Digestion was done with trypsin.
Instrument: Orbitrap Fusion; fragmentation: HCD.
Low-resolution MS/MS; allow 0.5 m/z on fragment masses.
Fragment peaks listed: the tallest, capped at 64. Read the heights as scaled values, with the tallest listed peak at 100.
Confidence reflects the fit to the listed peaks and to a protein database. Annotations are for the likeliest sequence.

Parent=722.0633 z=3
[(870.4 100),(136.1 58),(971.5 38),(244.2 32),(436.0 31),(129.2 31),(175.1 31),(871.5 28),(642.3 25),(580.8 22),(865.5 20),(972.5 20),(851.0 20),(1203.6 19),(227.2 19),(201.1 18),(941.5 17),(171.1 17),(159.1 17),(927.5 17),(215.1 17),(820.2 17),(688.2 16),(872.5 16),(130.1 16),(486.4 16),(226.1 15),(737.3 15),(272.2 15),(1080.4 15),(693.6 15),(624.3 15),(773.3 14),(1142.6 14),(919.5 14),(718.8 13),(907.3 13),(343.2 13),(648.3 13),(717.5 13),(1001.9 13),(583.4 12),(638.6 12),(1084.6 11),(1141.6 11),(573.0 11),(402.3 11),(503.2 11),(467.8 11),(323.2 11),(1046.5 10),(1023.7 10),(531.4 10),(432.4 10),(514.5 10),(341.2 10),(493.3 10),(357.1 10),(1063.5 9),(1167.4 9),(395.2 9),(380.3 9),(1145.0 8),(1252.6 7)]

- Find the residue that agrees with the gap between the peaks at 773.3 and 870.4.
  For a gap of 97.1, the match is proline (P), with residue mass 97.1.

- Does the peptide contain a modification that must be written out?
  No, nothing to report.

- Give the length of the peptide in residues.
  21 residues in total.

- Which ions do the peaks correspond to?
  {"y(1)": 175.1, "y(3)^2+": 201.1, "y(5)": 642.3, "y(6)": 773.3, "y(7)": 870.4, "y(8)": 971.5, "y(8)^2+": 486.4, "y(9)": 1084.6, "y(10)": 1141.6, "b(3)": 323.2, "b(5)": 493.3, "b(6)": 624.3, "b(7)": 737.3, "b(9)": 865.5, "b(12)": 1080.4, "b(11)-H2O^2+": 503.2, "b(4) or y(7)^2+": 436.0, "y(7) 13C": 871.5, "y(8) 13C": 972.5}

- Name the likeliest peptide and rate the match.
    ANHLGMIAGGTGITPMLQLIR: very strong

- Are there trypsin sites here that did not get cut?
  There are none.